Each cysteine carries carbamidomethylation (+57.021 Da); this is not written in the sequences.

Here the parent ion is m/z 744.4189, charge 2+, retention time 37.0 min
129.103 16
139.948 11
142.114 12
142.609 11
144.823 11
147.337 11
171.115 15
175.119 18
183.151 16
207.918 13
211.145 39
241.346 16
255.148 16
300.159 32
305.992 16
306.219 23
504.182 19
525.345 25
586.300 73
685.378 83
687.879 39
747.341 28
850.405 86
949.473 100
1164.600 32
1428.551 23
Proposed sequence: LPLSKVTYPEANR
Estimated confidence: firm
Close rivals: none in contention
Chemical formula: C67H110N18O20
Monoisotopic mass: 1486.8144 Da
Error: +6.0 ppm
Bond coverage: 7 of 12
Species: Homo sapiens
What each peak is:
129.103 16 n/a
139.948 11 n/a
142.114 12 n/a
142.609 11 n/a
144.823 11 n/a
147.337 11 n/a
171.115 15 n/a
175.119 18 y1
183.151 16 a2
207.918 13 n/a
211.145 39 b2
241.346 16 n/a
255.148 16 n/a
300.159 32 n/a
305.992 16 n/a
306.219 23 b3-H2O
504.182 19 n/a
525.345 25 PLSKV internal
586.300 73 y5
685.378 83 n/a
687.879 39 y12^2+
747.341 28 n/a
850.405 86 y7
949.473 100 y8
1164.600 32 y10
1428.551 23 n/a

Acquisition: Derived from Homo sapiens. For digestion, trypsin was used. Fragmented using HCD.